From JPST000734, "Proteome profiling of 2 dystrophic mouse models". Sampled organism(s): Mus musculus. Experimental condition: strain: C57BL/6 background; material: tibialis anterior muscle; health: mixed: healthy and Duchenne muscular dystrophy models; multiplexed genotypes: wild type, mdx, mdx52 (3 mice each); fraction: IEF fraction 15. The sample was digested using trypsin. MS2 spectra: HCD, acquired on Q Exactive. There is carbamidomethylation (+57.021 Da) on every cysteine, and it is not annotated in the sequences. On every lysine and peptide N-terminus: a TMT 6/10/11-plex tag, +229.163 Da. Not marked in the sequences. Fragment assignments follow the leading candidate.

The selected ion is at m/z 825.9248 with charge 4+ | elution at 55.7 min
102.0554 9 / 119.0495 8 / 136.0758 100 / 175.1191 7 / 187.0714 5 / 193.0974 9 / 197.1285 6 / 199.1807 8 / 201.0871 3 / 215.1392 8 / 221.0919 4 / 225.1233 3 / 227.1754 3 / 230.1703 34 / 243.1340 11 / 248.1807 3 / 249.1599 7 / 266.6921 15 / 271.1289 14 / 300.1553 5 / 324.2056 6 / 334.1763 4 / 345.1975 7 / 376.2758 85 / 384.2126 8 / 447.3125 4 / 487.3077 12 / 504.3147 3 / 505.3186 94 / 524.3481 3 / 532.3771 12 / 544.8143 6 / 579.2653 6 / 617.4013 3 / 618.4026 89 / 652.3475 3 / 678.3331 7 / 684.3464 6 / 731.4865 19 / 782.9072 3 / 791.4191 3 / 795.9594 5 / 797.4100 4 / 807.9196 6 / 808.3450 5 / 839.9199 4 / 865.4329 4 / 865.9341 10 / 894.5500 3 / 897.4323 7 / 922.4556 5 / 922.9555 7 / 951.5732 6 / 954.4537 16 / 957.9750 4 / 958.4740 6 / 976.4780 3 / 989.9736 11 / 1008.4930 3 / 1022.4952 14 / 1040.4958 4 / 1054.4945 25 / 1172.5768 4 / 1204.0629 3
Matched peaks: y1 = 376.2758, y2 = 505.3186, y3 = 618.4026, y4 = 731.4865, y5 = 894.5500, y6 = 951.5732, b1 = 345.1975, b3 = 579.2653, b4 = 678.3331, b5 = 791.4191, b9^2+ = 684.3464, b12^2+ = 839.9199, b13^2+ = 897.4323, b15^2+ = 954.4537, b16^2+ = 989.9736, b17^2+ = 1054.4945, b20^2+ = 1204.0629, y2-18 = 487.3077, EG internal = 187.0714, GY-28 internal = 193.0974, PV internal = 197.1285, IL-28 internal = 199.1807, AE internal = 201.0871, LT internal = 215.1392, GY internal = 221.0919, EI-18 internal = 225.1233, IL internal = 227.1754, EI internal = 243.1340, IEG internal = 300.1553, GYI internal = 334.1763, imm(E) = 102.0554, imm(Y) = 136.0758, tag ion = 230.1703
Candidate: DSM(+15.99)VLTW(+31.99)TRPVDDGGAEIEGYILEK (confidence 85%) / other (confidence 15%)
Formula: C139[13C]8H232N32[15N]2O49S
Theoretical neutral mass: 3299.6637 Da
Protein: Titin (Ttn, A2ASS6)
Protein positions: 26705-26729
Organism: Mus musculus
Observed mass: 3299.670 Da